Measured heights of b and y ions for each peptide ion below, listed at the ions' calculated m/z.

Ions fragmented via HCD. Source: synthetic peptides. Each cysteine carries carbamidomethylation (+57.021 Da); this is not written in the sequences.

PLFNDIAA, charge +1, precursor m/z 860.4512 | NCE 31
[211.1441,0.45] <b2+>
[358.2125,0.18] <b3+>
[472.2554,0.25] <b4+>
[587.2824,1.00] <b5+>
[700.3665,0.15] <b6+>
[771.4036,0.06] <b7+>

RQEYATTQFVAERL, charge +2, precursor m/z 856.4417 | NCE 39
[132.1019,0.05] <y1+>
[285.1670,0.16] <b2+>
[288.2030,0.68] <y2+>
[414.2096,0.48] <b3+>
[417.2456,0.07] <y3+>
[425.7063,0.04] <b7++>
[488.2827,0.23] <y4+>
[489.7356,0.09] <b8++>
[563.2698,0.14] <b9++>
[577.2729,0.22] <b4+>
[587.3511,0.12] <y5+>
[648.3100,0.38] <b5+>
[734.4196,0.18] <y6+>
[749.3577,0.43] <b6+>
[778.3912,0.17] <y13++>
[790.8944,0.22] <b13++>
[850.4053,0.41] <b7+>
[862.4781,0.14] <y7+>
[963.5258,0.21] <y8+>
[978.4639,1.00] <b8+>
[1064.5735,0.25] <y9+>
[1125.5323,0.50] <b9+>
[1135.6106,0.28] <y10+>
[1224.6007,0.21] <b10+>
[1295.6378,0.13] <b11+>
[1298.6740,0.41] <y11+>
[1424.6804,0.30] <b12+>
[1427.7166,0.32] <y12+>
[1555.7751,0.24] <y13+>

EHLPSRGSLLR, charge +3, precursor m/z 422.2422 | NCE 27
[175.1190,0.03] <y1+>
[267.1088,0.12] <b2+>
[380.1928,0.05] <b3+>
[394.7405,0.03] <y7++>
[443.2669,1.00] <y8++>
[499.8089,0.51] <y9++>
[545.3406,0.02] <y5+>
[568.3384,0.02] <y10++>

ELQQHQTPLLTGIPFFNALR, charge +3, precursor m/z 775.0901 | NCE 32
[175.1190,0.03] <y1+>
[432.7400,0.23] <y7++>
[473.2831,0.02] <y4+>
[481.7382,0.03] <b8++>
[538.2802,0.08] <b9++>
[594.8222,0.04] <b10++>
[620.3515,0.11] <y5+>
[645.3461,0.02] <b11++>
[673.8568,0.04] <b12++>
[764.3686,0.04] <b6+>
[767.4199,0.08] <y6+>
[864.4727,1.00] <y7+>
[977.5567,0.03] <y8+>
[1034.5781,0.08] <y9+>
[1075.5531,0.09] <b9+>
[1135.6259,0.07] <y10+>
[1188.6372,0.03] <b10+>
[1346.7063,0.04] <b12+>
[1459.7904,0.02] <b13+>

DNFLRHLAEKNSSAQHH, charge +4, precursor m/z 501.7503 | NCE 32
[156.0768,1.00] <y1+>
[230.0771,0.18] <b2+>
[246.6193,0.02] <y4++>
[293.1357,0.06] <y2+>
[333.6513,0.02] <y6++>
[377.1456,0.03] <b3+>
[392.1985,0.09] <b6++>
[407.8705,0.01] <y11+++>
[421.1942,0.04] <y3+>
[446.9019,0.02] <b11+++>
[448.7405,0.04] <b7++>
[453.5569,0.02] <y12+++>
[454.7203,0.05] <y8++>
[475.9126,0.03] <b12+++>
[484.2591,0.06] <b8++>
[492.2314,0.14] <y4+>
[505.5905,0.03] <y13+++>
[543.2852,0.08] <y14+++>
[548.7803,0.04] <b9++>
[554.7601,0.11] <y10++>
[579.2634,0.09] <y5+>
[592.3080,0.12] <y15+++>
[611.3022,0.07] <y11++>
[612.8278,0.05] <b10++>
[616.9749,0.04] <b16+++>
[646.3307,0.06] <b5+>
[666.2954,0.09] <y6+>
[669.8493,0.03] <b11++>
[780.3383,0.05] <y7+>
[783.3896,0.10] <b6+>
[856.4291,0.08] <b15++>
[1096.5535,0.03] <b9+>

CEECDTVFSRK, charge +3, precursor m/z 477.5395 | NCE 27
[147.1128,0.02] <y1+>
[269.1608,0.17] <y4++>
[290.0805,0.13] <b2+>
[303.2139,0.01] <y2+>
[318.6950,0.07] <y5++>
[369.2189,0.11] <y6++>
[390.2459,0.18] <y3+>
[419.1231,0.09] <b3+>
[426.7323,0.05] <y7++>
[506.7477,0.16] <y8++>
[537.3143,1.00] <y4+>
[571.2690,0.34] <y9++>
[579.1537,0.05] <b4+>
[635.7902,0.12] <y10++>
[636.3828,0.19] <y5+>
[694.1807,0.13] <b5+>
[737.4304,0.05] <y6+>
[795.2284,0.12] <b6+>
[852.4574,0.03] <y7+>
[894.2968,0.01] <b7+>

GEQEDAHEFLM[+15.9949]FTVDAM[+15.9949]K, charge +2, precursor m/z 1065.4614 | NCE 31
[147.1128,0.29] <y1+>
[187.0713,0.21] <b2+>
[294.1482,0.70] <y2+>
[315.1299,0.20] <b3+>
[365.1853,0.80] <y3+>
[444.1725,0.07] <b4+>
[480.2122,0.73] <y4+>
[559.1995,0.07] <b5+>
[579.2807,0.25] <y5+>
[630.2366,0.18] <b6+>
[652.2666,0.11] <b11++>
[680.3284,0.27] <y6+>
[750.8467,0.05] <y12++>
[767.2955,0.93] <b7+>
[776.3246,0.21] <b13++>
[786.3653,0.18] <y13++>
[827.3968,0.18] <y7+>
[843.8787,0.07] <y14++>
[883.3723,0.07] <b15++>
[896.3381,1.00] <b8+>
[972.4293,0.07] <y16++>
[974.4322,0.11] <y8+>
[1043.4065,0.79] <b9+>
[1087.5162,0.09] <y9+>
[1156.4906,0.82] <b10+>
[1234.5846,0.21] <y10+>
[1303.5260,0.39] <b11+>
[1363.6272,0.09] <y11+>
[1450.5944,0.16] <b12+>
[1500.6862,0.09] <y12+>

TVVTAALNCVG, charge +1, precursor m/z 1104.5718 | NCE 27
[201.1234,0.12] <b2+>
[300.1918,0.12] <b3+>
[335.1384,0.14] <y3+>
[401.2395,0.12] <b4+>
[449.1813,0.14] <y4+>
[472.2766,0.28] <b5+>
[543.3137,1.00] <b6+>
[562.2654,0.14] <y5+>
[633.3025,0.15] <y6+>
[656.3978,0.50] <b7+>
[704.3396,0.09] <y7+>
[770.4407,0.25] <b8+>
[805.3873,0.09] <y8+>
[904.4557,0.05] <y9+>
[930.4713,0.61] <b9+>
[1029.5398,0.06] <b10+>

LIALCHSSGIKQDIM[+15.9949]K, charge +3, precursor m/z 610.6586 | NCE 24
[147.1128,0.03] <y1+>
[227.1754,0.22] <b2+>
[298.2125,0.08] <b3+>
[407.2323,0.03] <y3+>
[630.3243,0.07] <y11++>
[650.3178,0.02] <y5+>
[654.8583,0.03] <b12++>
[710.3396,0.17] <y12++>
[712.3718,0.05] <b13++>
[766.8816,0.17] <y13++>
[778.4128,0.02] <y6+>
[802.4001,1.00] <y14++>
[858.9422,0.07] <y15++>